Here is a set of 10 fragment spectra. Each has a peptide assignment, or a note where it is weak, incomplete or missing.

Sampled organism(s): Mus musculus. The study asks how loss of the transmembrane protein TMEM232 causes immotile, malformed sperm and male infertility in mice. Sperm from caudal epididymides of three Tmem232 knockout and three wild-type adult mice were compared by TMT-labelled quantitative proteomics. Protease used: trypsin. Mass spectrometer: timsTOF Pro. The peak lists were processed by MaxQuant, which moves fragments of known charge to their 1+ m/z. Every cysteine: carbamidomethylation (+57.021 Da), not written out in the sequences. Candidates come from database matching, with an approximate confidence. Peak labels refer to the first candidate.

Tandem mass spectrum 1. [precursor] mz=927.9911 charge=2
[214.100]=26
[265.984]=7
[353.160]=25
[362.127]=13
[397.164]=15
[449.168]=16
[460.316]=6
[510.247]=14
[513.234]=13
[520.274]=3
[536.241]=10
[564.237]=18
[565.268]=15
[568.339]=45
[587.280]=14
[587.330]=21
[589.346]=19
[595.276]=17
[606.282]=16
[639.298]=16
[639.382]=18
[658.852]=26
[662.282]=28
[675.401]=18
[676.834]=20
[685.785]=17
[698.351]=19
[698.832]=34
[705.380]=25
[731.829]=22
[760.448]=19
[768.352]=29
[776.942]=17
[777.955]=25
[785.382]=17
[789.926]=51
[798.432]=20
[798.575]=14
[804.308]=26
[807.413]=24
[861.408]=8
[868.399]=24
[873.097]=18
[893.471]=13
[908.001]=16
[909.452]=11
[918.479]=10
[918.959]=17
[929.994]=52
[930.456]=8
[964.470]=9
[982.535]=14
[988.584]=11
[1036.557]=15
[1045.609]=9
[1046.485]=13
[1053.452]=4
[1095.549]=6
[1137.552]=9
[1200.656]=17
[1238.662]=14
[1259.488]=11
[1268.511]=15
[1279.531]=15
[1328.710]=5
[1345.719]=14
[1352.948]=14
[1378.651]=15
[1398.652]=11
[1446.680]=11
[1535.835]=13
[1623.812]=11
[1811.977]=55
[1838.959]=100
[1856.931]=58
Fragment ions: 397.164 -> b(3); 510.247 -> b(4); 639.298 -> b(5); 676.834 -> b(11)++; 760.448 -> y(6); 789.926 -> b(13)++; 798.432 -> y(13)++; 868.399 -> b(7); 964.470 -> b(8)-NH3; 1328.710 -> y(11)-NH3; 1345.719 -> y(11)
Best hit: MQHLEQTLNKELISK(carb)
Match confidence: 75%
Competing matches: MQHLEQTLNK(carb)ELISK 15%
Same sequence; the site is what is uncertain.

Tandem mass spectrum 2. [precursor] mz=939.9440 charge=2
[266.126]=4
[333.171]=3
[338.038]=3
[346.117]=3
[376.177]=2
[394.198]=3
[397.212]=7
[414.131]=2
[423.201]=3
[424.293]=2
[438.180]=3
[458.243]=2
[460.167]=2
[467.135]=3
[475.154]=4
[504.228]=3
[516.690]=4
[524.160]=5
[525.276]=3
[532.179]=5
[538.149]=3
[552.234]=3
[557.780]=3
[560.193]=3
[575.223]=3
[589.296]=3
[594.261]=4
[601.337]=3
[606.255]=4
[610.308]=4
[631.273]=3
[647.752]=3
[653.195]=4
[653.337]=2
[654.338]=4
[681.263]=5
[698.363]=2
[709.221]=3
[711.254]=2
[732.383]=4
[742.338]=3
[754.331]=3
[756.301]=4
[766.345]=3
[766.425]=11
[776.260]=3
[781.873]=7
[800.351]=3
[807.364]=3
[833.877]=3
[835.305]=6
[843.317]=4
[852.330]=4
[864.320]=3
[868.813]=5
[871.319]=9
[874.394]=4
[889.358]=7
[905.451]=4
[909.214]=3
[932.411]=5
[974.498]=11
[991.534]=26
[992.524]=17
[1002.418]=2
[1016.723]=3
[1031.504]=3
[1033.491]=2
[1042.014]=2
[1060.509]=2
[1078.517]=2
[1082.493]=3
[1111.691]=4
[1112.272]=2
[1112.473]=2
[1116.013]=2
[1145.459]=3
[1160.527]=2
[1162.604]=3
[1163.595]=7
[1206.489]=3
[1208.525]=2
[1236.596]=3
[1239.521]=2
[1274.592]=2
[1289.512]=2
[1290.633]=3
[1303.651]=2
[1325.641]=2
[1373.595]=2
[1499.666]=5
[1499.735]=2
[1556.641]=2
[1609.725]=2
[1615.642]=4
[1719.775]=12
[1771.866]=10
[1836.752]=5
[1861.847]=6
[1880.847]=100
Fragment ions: 397.212 -> y(3); 525.276 -> y(4); 653.337 -> y(5); 756.301 -> b(7)-H2O; 766.425 -> y(6); 871.319 -> b(8)-NH3; 874.394 -> b(15)++; 974.498 -> y(8)-NH3; 991.534 -> y(8); 1162.604 -> y(10); 1208.525 -> b(11)-H2O; 1274.592 -> y(11)-NH3
Best hit: LTEDEEGNPQLQQHQL
Match confidence: 90%
Competing matches: none found

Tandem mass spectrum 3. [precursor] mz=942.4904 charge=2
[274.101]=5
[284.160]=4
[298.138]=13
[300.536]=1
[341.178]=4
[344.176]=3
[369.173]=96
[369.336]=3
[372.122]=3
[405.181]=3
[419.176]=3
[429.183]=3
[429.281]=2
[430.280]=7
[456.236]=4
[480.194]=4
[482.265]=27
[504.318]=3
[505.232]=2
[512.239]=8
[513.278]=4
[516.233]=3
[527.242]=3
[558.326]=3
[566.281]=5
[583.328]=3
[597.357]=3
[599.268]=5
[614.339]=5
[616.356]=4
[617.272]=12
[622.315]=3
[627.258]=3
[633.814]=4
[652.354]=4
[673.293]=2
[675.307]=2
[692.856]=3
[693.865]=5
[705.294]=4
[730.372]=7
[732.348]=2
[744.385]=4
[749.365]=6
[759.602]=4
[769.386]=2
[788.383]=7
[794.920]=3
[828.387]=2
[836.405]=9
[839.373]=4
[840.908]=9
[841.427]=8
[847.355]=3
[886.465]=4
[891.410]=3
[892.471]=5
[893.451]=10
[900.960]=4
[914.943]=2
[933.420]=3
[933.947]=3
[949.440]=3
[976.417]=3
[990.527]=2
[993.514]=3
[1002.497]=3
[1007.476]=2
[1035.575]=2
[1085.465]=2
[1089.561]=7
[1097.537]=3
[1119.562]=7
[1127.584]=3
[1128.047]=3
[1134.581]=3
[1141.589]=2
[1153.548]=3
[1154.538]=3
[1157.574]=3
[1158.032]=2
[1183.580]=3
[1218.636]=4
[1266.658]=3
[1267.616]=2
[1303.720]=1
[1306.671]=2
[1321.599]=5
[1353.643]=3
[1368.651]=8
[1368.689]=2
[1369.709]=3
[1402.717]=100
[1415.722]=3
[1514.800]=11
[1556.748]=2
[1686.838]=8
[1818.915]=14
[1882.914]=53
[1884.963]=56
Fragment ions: 284.160 -> int(PSV); 298.138 -> b(3); 369.173 -> b(4); 429.281 -> y(4); 482.265 -> b(5); 505.232 -> int(EVFE); 558.326 -> y(5); 692.856 -> y(13)-H2O++; 744.385 -> y(7); 990.527 -> y(9); 993.514 -> b(10); 1119.562 -> y(10); 1218.636 -> y(11); 1402.717 -> y(13)
Best hit: (+26)-VGDAIPSVEVFEGEPGKK
Match confidence: 90%
Competing matches: none found

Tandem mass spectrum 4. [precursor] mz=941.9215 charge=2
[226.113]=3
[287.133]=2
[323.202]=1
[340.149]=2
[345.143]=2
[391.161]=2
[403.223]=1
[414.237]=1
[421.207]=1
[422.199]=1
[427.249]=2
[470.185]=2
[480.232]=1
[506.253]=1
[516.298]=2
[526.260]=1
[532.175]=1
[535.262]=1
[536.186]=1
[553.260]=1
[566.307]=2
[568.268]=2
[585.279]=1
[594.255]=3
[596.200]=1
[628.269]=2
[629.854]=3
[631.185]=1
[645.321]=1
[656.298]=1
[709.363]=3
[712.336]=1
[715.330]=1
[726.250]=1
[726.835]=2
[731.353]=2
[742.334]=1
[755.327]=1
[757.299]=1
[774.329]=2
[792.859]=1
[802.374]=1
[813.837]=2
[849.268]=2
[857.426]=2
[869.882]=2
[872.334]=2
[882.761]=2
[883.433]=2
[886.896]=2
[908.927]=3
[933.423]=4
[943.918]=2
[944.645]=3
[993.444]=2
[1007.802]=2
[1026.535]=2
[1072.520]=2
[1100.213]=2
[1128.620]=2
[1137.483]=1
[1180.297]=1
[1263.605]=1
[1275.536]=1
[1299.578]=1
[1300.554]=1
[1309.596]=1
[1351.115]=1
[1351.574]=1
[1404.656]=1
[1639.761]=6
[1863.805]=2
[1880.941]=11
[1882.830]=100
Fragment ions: -
Best hit: not identified

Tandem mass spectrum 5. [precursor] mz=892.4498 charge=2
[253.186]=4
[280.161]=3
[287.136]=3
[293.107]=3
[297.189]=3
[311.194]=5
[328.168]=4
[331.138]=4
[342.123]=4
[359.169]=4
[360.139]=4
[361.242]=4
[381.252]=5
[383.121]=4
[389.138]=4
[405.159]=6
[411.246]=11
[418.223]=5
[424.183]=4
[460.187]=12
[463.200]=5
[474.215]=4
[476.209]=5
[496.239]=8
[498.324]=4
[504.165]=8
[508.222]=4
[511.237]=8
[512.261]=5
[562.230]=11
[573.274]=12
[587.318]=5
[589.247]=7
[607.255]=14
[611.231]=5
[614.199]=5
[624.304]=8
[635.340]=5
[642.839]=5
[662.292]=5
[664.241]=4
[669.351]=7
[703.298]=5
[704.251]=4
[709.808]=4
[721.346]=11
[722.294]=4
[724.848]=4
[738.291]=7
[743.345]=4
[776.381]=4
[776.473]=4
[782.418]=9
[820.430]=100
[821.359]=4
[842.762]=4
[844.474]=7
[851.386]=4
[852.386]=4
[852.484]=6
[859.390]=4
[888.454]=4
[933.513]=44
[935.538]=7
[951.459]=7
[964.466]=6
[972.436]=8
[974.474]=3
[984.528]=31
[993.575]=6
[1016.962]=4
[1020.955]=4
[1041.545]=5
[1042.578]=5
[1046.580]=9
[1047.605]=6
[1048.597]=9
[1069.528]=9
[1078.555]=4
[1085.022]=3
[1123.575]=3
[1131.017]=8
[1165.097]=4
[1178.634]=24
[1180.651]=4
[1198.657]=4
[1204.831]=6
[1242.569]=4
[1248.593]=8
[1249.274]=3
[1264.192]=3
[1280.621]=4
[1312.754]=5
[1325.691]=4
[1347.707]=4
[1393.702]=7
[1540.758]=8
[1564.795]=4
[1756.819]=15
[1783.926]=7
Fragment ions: 331.138 -> b(3); 460.187 -> b(4); 589.247 -> b(5)-H2O; 607.255 -> b(5); 624.304 -> y(6); 738.291 -> b(6); 782.418 -> y(14)-H2O++; 820.430 -> y(8); 851.386 -> b(7); 852.386 -> b(7) isotope; 933.513 -> y(9); 964.466 -> b(8); 1046.580 -> y(10); 1564.795 -> y(14)-NH3
Best hit: AMQEFMILPVGASSFR
Match confidence: 85%
Competing matches: none found

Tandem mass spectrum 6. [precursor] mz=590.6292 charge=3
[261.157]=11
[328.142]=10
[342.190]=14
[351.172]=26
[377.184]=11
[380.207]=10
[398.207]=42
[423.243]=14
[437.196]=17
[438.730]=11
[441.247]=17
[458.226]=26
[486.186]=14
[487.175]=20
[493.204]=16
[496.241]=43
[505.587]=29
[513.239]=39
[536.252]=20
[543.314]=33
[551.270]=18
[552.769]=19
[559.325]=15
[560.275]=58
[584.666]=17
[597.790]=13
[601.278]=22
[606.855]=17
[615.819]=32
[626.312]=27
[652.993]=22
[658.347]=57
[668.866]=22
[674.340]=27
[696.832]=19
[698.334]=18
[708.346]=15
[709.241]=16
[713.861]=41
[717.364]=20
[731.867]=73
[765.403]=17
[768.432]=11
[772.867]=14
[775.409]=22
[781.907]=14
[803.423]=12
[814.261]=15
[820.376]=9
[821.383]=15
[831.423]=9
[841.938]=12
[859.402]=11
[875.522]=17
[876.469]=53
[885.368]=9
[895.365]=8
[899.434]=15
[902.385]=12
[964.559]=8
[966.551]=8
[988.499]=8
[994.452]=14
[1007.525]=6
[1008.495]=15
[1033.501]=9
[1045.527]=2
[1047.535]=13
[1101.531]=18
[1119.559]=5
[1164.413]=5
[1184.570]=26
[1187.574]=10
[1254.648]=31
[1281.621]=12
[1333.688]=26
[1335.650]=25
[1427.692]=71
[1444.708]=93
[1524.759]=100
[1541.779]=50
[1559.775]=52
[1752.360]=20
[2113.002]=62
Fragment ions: -
Best hit: unassigned

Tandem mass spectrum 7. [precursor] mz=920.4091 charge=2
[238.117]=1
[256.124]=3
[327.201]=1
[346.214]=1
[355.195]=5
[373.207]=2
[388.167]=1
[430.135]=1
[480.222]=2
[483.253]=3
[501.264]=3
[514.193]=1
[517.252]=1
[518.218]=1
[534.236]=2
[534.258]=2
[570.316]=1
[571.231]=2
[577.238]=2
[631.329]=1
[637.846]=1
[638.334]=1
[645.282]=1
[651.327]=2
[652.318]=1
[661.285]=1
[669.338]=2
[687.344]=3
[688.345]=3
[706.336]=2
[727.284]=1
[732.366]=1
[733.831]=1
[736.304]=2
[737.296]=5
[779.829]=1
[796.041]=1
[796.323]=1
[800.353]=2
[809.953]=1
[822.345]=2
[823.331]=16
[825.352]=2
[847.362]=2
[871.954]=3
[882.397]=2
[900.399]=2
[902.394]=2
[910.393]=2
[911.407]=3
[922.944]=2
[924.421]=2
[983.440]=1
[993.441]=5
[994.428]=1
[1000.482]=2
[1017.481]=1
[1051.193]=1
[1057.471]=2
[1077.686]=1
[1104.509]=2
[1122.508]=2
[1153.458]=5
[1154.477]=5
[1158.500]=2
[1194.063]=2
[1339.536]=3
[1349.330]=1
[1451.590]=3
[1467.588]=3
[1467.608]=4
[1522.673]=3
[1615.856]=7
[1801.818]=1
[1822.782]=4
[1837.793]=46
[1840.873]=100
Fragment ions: 355.195 -> b(4)-H2O; 373.207 -> b(4); 388.167 -> y(3)-NH3; 483.253 -> b(5)-H2O; 501.264 -> b(5); 534.236 -> y(4); 577.238 -> y(10)++; 669.338 -> b(6)-H2O; 687.344 -> b(6); 736.304 -> y(6); 823.331 -> y(7); 825.352 -> y(14)-H2O++; 847.362 -> b(7); 900.399 -> b(8)-H2O; 911.407 -> p-H2O++; 993.441 -> y(9); 1017.481 -> b(9); 1104.509 -> b(10); 1153.458 -> y(10); 1339.536 -> y(11); 1467.608 -> y(12)
Best hit: ATTVQWCAVSN(deam)SEEEK
Match confidence: 70%
Competing matches: none found

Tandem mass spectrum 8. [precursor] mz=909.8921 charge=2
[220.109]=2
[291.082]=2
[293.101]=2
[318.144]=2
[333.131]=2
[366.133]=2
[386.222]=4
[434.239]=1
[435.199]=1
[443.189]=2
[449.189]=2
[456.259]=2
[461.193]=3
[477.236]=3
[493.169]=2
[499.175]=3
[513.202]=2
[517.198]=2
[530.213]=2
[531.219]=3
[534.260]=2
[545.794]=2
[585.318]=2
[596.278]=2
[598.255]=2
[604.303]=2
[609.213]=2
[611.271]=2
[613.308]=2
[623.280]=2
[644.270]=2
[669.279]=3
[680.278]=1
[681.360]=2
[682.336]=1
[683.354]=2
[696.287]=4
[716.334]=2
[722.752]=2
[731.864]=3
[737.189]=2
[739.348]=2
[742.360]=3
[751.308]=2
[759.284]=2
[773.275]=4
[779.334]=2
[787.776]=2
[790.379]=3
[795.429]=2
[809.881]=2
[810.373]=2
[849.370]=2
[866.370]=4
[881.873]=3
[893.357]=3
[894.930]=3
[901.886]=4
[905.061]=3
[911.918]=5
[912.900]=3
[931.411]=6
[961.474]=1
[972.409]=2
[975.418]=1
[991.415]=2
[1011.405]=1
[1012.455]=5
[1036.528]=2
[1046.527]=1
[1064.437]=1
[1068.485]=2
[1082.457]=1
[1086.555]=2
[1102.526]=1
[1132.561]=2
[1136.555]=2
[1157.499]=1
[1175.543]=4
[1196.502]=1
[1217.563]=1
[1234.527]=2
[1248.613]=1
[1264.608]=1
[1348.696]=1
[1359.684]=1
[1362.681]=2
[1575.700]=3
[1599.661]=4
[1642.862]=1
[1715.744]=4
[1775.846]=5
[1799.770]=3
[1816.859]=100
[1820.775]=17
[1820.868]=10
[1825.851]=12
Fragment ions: 435.199 -> y(3); 513.202 -> b(6)-NH3; 530.213 -> b(6); 623.280 -> y(5); 644.270 -> b(7); 751.308 -> y(13)-NH3++; 779.334 -> y(14)-H2O++; 1011.405 -> b(10); 1012.455 -> y(9); 1064.437 -> b(11)-H2O; 1082.457 -> b(11); 1157.499 -> y(10)-H2O; 1196.502 -> b(12); 1575.700 -> y(14)
Best hit: GN(deam)AGQTNYGFANSTMER
Match confidence: 30%
Competing matches: none found

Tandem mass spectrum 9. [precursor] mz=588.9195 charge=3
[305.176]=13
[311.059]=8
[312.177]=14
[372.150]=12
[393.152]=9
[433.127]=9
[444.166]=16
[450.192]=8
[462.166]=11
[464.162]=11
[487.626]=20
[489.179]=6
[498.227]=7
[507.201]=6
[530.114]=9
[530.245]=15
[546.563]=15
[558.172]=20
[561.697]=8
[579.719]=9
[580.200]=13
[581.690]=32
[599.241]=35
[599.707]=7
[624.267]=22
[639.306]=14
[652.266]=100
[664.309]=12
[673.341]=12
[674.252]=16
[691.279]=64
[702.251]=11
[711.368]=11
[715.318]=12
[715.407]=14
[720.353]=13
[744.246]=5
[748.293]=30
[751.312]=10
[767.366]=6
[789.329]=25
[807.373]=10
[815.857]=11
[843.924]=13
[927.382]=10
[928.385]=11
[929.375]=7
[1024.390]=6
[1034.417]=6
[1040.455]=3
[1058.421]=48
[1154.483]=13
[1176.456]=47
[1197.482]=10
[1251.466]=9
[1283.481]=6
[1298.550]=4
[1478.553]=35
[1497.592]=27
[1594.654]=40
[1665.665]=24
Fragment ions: 312.177 -> y(2); 691.279 -> y(10)++; 748.293 -> y(11)++; 789.329 -> y(12)-NH3++; 927.382 -> y(6); 928.385 -> y(6) isotope; 1058.421 -> y(7); 1478.553 -> y(11)-NH3; 1594.654 -> y(12); 1665.665 -> y(13)
Best hit: VAVNGQ(deam)HMCEYYHR
Match confidence: 80%
Competing matches: VAVN(deam)GQHMCEYYHR 15%
Same sequence; the site is what is uncertain.

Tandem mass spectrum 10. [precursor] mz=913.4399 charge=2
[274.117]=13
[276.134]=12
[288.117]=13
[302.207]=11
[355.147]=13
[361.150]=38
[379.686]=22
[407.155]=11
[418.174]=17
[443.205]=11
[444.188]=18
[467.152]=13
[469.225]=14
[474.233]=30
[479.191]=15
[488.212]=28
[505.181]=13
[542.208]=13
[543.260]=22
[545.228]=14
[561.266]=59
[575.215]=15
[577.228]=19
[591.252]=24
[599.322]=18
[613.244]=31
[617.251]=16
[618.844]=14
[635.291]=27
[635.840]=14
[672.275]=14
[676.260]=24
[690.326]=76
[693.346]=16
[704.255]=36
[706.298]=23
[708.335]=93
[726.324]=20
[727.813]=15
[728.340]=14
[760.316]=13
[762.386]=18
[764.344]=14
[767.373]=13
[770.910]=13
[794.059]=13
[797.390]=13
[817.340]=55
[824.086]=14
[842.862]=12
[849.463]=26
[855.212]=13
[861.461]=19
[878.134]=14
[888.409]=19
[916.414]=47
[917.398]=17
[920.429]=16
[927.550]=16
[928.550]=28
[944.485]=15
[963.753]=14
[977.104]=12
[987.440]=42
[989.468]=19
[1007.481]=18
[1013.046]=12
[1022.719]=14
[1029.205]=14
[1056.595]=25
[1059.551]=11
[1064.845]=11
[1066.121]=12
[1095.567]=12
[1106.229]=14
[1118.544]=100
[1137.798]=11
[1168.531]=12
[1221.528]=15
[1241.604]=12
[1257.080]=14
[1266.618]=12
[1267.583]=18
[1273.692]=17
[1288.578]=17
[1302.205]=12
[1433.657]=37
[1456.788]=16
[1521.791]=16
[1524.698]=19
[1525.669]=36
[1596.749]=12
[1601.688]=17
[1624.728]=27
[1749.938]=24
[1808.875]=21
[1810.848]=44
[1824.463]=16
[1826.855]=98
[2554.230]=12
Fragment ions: 302.207 -> y(3); 361.150 -> b(3); 474.233 -> b(4); 488.212 -> int(DCIV); 543.260 -> b(5)-H2O; 561.266 -> b(5); 690.326 -> b(6)-H2O; 704.255 -> int(PTTEDC); 708.335 -> b(6); 888.409 -> b(8)-H2O; 920.429 -> y(8); 989.468 -> b(9)-H2O; 1007.481 -> b(9); 1118.544 -> y(10); 1524.698 -> b(13)
Best hit: VTCISFPTTEDCIVAI
Match confidence: 90%
Competing matches: none found